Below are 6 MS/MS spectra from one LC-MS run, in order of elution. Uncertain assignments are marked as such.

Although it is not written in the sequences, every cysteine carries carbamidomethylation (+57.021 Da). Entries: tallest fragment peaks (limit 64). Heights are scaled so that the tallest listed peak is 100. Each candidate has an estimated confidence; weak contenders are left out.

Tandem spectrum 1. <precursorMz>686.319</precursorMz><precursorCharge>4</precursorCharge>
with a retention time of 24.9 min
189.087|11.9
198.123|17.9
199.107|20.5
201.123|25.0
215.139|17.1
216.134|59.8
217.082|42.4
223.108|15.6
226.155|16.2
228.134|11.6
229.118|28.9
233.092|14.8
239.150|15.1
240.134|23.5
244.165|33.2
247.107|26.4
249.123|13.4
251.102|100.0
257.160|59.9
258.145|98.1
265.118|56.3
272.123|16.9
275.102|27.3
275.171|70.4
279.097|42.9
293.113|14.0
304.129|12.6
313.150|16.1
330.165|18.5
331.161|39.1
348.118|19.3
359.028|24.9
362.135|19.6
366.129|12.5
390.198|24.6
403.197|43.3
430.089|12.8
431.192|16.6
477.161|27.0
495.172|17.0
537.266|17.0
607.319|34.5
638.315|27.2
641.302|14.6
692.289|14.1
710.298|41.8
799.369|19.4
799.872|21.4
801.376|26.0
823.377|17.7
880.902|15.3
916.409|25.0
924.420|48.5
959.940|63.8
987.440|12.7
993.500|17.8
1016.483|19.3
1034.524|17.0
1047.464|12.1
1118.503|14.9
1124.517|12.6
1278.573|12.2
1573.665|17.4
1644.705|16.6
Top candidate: SKDYSEIASYYRPGHADYTFDQK via the M+1 peak [near certain]
Theoretical neutral mass: 2740.2405 Da; Bond coverage: 15 of 22; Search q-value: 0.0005; Protein match: Chorismate synthase (aroC, C7GAE4); Observed mass: 2741.247 Da (M+1 peak)
Interpreted peaks: 251.102 = int(YS) | 258.145 = y2-NH3 | 275.171 = y2 | 959.940 = y16 2+ | 257.160 = y2-H2O | 216.134 = b2 | 265.118 = int(YT) | 924.420 = y15 2+ | 279.097 = int(DY) | 217.082 = int(SE) | 710.298 = b6 | 331.161 = b3 | 638.315 = y5 | 247.107 = int(YT-H2O) | 801.376 = y6 | 916.409 = y7 | 390.198 = y3 | 799.872 = y13 2+ M+1 | 199.107 = b2-NH3 | 799.369 = y13 2+ | 1016.483 = y17 2+ | 348.118 = int(DYS-H2O) | 330.165 = int(SEI) | 198.123 = b2-H2O | 823.377 = b7 | 537.266 = y4 | 495.172 = int(DYSE) | 313.150 = b3-H2O | 223.108 = int(YS-CO) | 880.902 = y14 2+ | 233.092 = int(YS-H2O) | 692.289 = b6-H2O | 249.123 = int(TF) | 987.440 = y8 | 366.129 = int(DYS) | 1278.573 = y11 | 189.087 = int(SE-CO)

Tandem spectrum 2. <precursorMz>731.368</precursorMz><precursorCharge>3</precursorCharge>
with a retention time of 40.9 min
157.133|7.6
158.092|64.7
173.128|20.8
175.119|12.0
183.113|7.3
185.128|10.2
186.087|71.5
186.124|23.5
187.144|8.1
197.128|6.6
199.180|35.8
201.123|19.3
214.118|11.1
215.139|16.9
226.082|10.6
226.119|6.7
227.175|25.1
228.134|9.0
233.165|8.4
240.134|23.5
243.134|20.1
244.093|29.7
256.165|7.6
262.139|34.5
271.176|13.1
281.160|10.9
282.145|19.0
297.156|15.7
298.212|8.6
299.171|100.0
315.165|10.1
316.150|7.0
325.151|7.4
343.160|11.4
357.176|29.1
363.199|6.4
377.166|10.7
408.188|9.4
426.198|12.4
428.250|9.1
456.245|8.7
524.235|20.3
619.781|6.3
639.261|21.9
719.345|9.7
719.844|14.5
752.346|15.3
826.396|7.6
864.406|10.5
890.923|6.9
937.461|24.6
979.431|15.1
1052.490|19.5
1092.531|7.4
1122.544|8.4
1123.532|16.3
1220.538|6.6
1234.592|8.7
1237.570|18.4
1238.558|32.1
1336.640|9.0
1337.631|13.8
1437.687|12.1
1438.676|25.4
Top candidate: NALLENVTVDAN[+0.9840]GKIDFDDK [near certain]
Theoretical neutral mass: 2191.0645 Da; Bond coverage: 15 of 19; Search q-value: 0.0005; Protein match: Phosphoenolpyruvate carboxykinase (ATP) (pckA, C7GDF5); Observed mass: 2191.082 Da
Interpreted peaks: 299.171 = b3 | 186.087 = b2 | 158.092 = a2 | 199.180 = int(LL-CO) | 262.139 = y2 | 1238.558 = y11 | 244.093 = int(EN) | 357.176 = int(LEN) | 1438.676 = y13 | 227.175 = int(LL) | 937.461 = y8 | 186.124 = int(GK) | 639.261 = y5 | 173.128 = int(VT-CO) | 524.235 = y4 | 243.134 = int(LE) | 1052.490 = y9 | 201.123 = int(VT) | 282.145 = b3-NH3 | 215.139 = int(LE-CO) | 1123.532 = y10 | 297.156 = int(NVT-H2O) | 752.346 = y6 | 719.844 = y13 2+ | 1337.631 = y12 | 271.176 = a3 | 343.160 = int(ENV) | 214.118 = int(NV) | 281.160 = b3-H2O | 377.166 = y3 | 226.082 = int(EN-H2O) | 185.128 = int(AL) | 315.165 = int(NVT) | 456.245 = int(LENV) | 298.212 = int(ALL) | 826.396 = y15 2+ | 157.133 = int(AL-CO) | 325.151 = int(ENV-H2O) | 183.113 = int(VT-H2O) | 316.150 = int(TVD) | 890.923 = y16 2+ | 1220.538 = y11-H2O | 619.781 = y11 2+

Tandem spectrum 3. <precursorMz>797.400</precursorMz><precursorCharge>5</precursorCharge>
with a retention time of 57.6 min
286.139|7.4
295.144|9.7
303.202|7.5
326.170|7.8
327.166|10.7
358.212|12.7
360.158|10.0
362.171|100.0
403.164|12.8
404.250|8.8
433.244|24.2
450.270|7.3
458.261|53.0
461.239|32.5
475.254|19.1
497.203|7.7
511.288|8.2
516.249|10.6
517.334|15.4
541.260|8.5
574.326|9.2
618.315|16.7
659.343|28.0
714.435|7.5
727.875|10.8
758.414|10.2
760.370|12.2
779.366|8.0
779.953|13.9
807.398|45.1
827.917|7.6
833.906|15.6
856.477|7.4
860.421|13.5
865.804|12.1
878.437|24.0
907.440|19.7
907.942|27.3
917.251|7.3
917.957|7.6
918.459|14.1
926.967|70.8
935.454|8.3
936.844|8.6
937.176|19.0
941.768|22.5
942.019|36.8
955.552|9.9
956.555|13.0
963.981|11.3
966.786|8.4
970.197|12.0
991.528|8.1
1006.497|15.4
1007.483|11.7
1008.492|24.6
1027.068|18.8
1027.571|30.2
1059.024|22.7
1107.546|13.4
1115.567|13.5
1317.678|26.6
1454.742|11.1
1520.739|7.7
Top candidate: GVDMIMFAESLGGTETLITYPTTQTHEDTPLDIKEK via the M+1 peak [very likely]
Theoretical neutral mass: 3980.9275 Da; Bond coverage: 10 of 35; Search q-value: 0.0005; Protein match: Cys/Met metabolism PLP-dependent enzyme (mccB, C7GD73); Observed mass: 3981.964 Da (M+1 peak)
Interpreted peaks: 362.171 = int(TYP) | 926.967 = y16 2+ | 1008.492 = y17 2+ | 878.437 = y15 2+ | 1059.024 = y18 2+ | 475.254 = int(ITYP) | 618.315 = y16 3+ | 517.334 = y4 | 918.459 = y16-NH3 2+ | 1115.567 = y19 2+ | 403.164 = b4 | 516.249 = b5 | 360.158 = int(DMI) | 404.250 = y3 | 326.170 = int(PLD) | 827.917 = y14 2+ | 917.957 = y16-H2O 2+

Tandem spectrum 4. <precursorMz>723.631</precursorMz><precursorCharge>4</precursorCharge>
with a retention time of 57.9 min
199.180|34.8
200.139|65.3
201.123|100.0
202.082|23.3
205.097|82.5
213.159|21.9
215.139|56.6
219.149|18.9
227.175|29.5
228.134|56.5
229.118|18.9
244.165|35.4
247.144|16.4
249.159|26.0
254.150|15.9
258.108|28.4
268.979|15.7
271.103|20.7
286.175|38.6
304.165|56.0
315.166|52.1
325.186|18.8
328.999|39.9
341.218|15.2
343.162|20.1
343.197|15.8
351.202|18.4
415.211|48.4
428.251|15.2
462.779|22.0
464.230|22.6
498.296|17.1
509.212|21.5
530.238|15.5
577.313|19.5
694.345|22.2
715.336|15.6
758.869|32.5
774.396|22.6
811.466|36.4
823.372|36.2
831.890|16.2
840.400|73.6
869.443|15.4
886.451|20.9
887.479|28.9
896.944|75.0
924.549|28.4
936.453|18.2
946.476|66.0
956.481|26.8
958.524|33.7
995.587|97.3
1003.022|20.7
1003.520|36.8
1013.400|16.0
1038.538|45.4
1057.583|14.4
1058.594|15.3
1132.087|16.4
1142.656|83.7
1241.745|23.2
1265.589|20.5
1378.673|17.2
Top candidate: SLNLSNSVAIVLYEALRQNQFDHMK via the M+1 peak [near certain]
Theoretical neutral mass: 2889.4807 Da; Bond coverage: 12 of 24; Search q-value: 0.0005; Observed mass: 2890.495 Da (M+1 peak)
Interpreted peaks: 201.123 = b2 | 896.944 = y14 2+ | 840.400 = y13 2+ | 946.476 = y15 2+ | 315.166 = b3 | 415.211 = y3 | 1038.538 = y17 2+ | 1003.520 = y16 2+ M+1 | 758.869 = y12 2+ | 694.345 = y11 2+ | 1003.022 = y16 2+ | 831.890 = y13-NH3 2+ | 530.238 = y4 | 869.443 = b9-NH3 | 341.218 = int(LNL) | 428.251 = b4

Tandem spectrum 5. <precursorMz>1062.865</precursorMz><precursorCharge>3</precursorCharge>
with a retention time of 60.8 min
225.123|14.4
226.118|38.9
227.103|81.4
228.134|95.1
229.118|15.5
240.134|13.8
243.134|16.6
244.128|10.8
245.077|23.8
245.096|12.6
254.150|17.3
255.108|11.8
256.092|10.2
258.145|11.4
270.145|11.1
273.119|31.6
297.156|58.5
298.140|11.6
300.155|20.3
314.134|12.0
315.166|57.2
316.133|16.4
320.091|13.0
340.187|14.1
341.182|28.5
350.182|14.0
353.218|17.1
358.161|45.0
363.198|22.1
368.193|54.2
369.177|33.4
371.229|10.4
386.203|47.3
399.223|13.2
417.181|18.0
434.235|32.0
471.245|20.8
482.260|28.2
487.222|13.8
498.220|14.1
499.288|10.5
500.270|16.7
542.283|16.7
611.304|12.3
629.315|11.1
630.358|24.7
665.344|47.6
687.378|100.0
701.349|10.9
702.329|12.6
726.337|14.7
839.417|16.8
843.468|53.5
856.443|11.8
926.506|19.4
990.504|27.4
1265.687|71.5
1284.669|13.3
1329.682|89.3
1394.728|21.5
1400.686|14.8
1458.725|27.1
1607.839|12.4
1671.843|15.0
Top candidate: LNSAIDELLADGTVKEISEKYFGM[+15.9949]DVSQP via the M+1 peak [toss-up]
Observed mass: 3185.573 Da (M+1 peak)
Interpreted peaks: 228.134 = b2 | 227.103 = y2-NH3 | 297.156 = b3-H2O | 315.166 = b3 | 368.193 = b4-H2O | 386.203 = b4 | 358.161 = int(IDE) | 226.118 = y2-H2O | 369.177 = b4-NH3 | 273.119 = int(NSA) | 482.260 = b5-NH3 | 1394.728 = b14-H2O | 471.245 = int(IDEL) | 300.155 = int(AID) | 353.218 = int(KEI-H2O) | 839.417 = b8-NH3 | 1400.686 = y25 2+ | 726.337 = b7-NH3 | 240.134 = int(GTV-H2O) | 320.091 = int(GM[+15.9949]D) | 314.134 = y3-NH3 | 856.443 = b8 | 255.108 = int(NSA-H2O) | 298.140 = b3-NH3 | 258.145 = int(GTV) | 244.128 = y2 | 499.288 = b5 | 371.229 = int(KEI)

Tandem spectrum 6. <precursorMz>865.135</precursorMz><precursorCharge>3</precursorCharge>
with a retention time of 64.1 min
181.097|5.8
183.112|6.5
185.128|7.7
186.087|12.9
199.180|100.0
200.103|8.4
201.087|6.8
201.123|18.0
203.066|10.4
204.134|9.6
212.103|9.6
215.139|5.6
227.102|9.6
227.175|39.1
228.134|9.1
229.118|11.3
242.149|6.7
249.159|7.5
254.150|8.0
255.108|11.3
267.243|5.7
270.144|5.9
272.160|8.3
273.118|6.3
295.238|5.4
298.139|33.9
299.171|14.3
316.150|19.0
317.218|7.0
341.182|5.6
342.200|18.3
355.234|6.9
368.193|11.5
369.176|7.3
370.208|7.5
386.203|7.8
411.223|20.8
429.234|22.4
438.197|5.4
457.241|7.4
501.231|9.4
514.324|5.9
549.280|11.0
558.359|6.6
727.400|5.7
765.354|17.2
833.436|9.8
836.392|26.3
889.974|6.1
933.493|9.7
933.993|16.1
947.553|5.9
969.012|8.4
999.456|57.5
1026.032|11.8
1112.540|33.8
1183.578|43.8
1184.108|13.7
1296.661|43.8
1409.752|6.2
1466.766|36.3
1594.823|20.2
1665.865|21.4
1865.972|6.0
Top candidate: LIDSLNASLAQGILAIYASEMRDK via the M+1 peak [near certain]
Theoretical neutral mass: 2591.3629 Da; Bond coverage: 18 of 23; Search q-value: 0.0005; Observed mass: 2592.383 Da (M+1 peak)
Interpreted peaks: 199.180 = a2 | 999.456 = y8 | 1296.661 = y11 | 1183.578 = y10 | 227.175 = b2 | 1466.766 = y13 | 298.139 = int(IDS-H2O) | 1112.540 = y9 | 836.392 = y7 | 429.234 = b4 | 1665.865 = y15 | 411.223 = b4-H2O | 1594.823 = y14 | 316.150 = int(IDS) | 342.200 = b3 | 201.123 = int(SL) | 765.354 = y6 | 933.993 = y17 2+ M+1 | 299.171 = int(LNA) | 186.087 = int(NA) | 1026.032 = y19 2+ | 255.108 = int(NAS-H2O) | 229.118 = int(ID) | 549.280 = y4 | 203.066 = int(DS) | 833.436 = y15 2+ | 933.493 = y17 2+ | 228.134 = int(LN) | 969.012 = y18 2+ | 200.103 = int(AQ) | 272.160 = int(ASL) | 254.150 = int(ASL-H2O) | 386.203 = int(SLNA) | 185.128 = int(LA) | 370.208 = int(LAQG) | 355.234 = int(GILA) | 183.112 = int(SL-H2O) | 273.118 = int(NAS) | 1409.752 = y12 | 889.974 = y16 2+ | 1865.972 = y17 | 727.400 = b7

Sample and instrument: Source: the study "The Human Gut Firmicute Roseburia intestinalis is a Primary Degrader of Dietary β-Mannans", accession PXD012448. Species of origin: Roseburia intestinalis L1-82. Experimental condition: strain: L1-82; genome: PRJNA30005; medium: YCFA with 0.5% glucose; time: mid-exponential phase. Proteolytic enzyme: trypsin. Run on Q Exactive, fragmented with HCD.